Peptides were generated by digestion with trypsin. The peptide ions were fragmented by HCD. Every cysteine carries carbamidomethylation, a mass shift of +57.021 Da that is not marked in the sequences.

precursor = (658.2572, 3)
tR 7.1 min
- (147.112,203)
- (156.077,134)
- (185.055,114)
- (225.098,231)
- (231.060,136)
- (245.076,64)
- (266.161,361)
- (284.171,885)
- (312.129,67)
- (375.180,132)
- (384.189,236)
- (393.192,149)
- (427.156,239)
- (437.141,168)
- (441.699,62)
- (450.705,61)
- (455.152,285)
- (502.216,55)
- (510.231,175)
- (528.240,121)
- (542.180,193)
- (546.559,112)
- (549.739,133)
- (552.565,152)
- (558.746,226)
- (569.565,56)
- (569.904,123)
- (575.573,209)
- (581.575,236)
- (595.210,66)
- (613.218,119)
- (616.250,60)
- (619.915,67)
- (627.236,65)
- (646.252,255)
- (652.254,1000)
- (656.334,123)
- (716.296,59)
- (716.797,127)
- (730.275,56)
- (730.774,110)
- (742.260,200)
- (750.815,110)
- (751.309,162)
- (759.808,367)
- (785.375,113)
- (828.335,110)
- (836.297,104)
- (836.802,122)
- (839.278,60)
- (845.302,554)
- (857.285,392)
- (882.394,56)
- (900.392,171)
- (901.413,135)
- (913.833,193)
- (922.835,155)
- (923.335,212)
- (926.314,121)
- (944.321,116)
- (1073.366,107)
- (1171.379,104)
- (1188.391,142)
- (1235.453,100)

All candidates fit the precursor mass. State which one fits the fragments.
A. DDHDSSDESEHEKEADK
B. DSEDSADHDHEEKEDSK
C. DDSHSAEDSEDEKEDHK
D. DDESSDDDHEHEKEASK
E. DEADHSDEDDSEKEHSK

Candidate C: DDSHSAEDSEDEKEDHK. b and y ion matches: 3 for A, 4 for B, 24 for C, 3 for D and 3 for E.

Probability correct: 99%
Ions assigned: {"precursor-H2O+++": 652.254, "y2+": 284.171, "b15++": 845.302, "b8+": 857.285, "y13++": 759.808, "y2-H2O+": 266.161, "b4+": 455.152, "a4+": 427.156, "y6-H2O++": 384.189, "y15+++": 581.575, "int. SH": 225.098, "y9++": 558.746, "y1+": 147.112, "b7+": 742.260, "b5+": 542.180, "b16++": 913.833, "y4-H2O+": 510.231, "y7+": 900.392, "b4-H2O+": 437.141, "y14+++": 552.565, "y6++": 393.192, "b11+": 1188.391, "b2+": 231.060, "y9-H2O++": 549.739, "y5+": 656.334, "b15-H2O++ iso1": 836.802, "y4+": 528.240, "b9-H2O+": 926.314, "b6+": 613.218, "b9+": 944.321, "y6+": 785.375, "y14++": 828.335, "y13-H2O++": 750.815, "b10+": 1073.366, "b15-H2O++": 836.297, "int. SHS": 312.129, "y16+++": 619.915, "b6-H2O+": 595.210, "int. ED": 245.076, "y7-H2O++": 441.699, "y7++": 450.705, "y10++": 616.250, "b8-H2O+": 839.278, "y12++": 716.296, "y7-H2O+": 882.394, "int. EDEK": 502.216}